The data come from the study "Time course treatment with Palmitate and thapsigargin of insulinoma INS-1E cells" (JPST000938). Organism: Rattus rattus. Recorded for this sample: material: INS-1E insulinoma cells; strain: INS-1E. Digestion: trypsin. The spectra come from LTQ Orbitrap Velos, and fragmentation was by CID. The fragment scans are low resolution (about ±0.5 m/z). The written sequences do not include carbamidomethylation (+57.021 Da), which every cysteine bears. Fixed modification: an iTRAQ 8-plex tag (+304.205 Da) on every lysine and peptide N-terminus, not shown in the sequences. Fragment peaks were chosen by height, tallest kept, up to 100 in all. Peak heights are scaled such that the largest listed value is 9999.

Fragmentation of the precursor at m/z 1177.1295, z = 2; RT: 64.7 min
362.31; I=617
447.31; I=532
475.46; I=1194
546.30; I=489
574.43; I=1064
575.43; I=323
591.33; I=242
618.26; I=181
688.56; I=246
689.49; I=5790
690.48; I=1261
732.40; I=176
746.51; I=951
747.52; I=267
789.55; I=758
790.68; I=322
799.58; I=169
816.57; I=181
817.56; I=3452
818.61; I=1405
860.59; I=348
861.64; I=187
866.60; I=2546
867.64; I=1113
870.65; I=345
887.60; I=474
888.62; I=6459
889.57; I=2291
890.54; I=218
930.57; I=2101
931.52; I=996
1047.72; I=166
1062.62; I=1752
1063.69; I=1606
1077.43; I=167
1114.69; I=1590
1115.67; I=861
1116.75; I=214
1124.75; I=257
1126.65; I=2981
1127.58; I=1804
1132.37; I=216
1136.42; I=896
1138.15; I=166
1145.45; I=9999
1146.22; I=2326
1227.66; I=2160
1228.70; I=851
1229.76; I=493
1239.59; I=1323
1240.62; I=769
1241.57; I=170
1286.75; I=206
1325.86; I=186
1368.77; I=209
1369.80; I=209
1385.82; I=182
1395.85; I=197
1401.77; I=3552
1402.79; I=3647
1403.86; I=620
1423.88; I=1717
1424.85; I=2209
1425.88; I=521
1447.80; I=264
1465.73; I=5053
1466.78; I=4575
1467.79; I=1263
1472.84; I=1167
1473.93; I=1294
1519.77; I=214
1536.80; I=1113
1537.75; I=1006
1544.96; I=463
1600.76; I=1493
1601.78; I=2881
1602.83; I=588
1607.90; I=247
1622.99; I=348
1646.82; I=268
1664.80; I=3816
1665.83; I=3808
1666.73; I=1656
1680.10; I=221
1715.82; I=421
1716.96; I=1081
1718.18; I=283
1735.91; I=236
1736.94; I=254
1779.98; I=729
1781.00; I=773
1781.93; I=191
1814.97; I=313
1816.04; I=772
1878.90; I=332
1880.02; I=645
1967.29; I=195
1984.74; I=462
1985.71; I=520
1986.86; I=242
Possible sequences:
1. GIVN(deam)GAAPELPVPTGGPM(ox)AGAR (confidence 0.90)
2. GIVN(deam)GAAPELPVPTGGP(ox)MAGAR (confidence 0.10)
PTMs: deamidation on N4 and oxidation on M18
Elemental formula: C95[13C]7H169N28[15N]O32S
Error: +1.3 ppm
Cleavages seen: 13 of 21
From protein: V-type proton ATPase subunit B, brain isoform (Atp6v1b2, P62815)
Protein positions: 8-29
Neutral mass: 2352.244 Da
Order not fixed by the main ion series: P11-V12, P13-T14, P17-R22
Fragment annotation for the first candidate:
m/z 362.31: b1
m/z 447.31: a2
m/z 475.46: b2
m/z 574.43: b3
m/z 575.43: b3 M+1
m/z 689.49: b4
m/z 690.48: b4 M+1
m/z 732.40: y8
m/z 746.51: b5
m/z 747.52: b5 M+1
m/z 789.55: a6
m/z 799.58: b6-H2O
m/z 817.56: b6
m/z 818.61: b6 M+1
m/z 860.59: a7
m/z 870.65: b7-H2O
m/z 888.62: b7
m/z 889.57: b7 M+1
m/z 930.57: y10
m/z 931.52: y10 M+1
m/z 1114.69: b9
m/z 1115.67: b9 M+1
m/z 1126.65: y12
m/z 1127.58: y12 M+1
m/z 1227.66: b10
m/z 1228.70: b10 M+1
m/z 1239.59: y13
m/z 1240.62: y13 M+1
m/z 1368.77: y14
m/z 1369.80: y14 M+1
m/z 1423.88: b12
m/z 1447.80: y15-H2O
m/z 1465.73: y15
m/z 1466.78: y15 M+1
m/z 1519.77: y16-NH3
m/z 1536.80: y16
m/z 1537.75: y16 M+1
m/z 1607.90: y17
m/z 1646.82: y18-H2O
m/z 1664.80: y18
m/z 1665.83: y18 M+1
m/z 1735.91: b16
m/z 1736.94: b16 M+1
m/z 1779.98: y19
m/z 1781.00: y19 M+1
m/z 1814.97: b17-H2O
m/z 1816.04: b17-NH3
m/z 1878.90: y20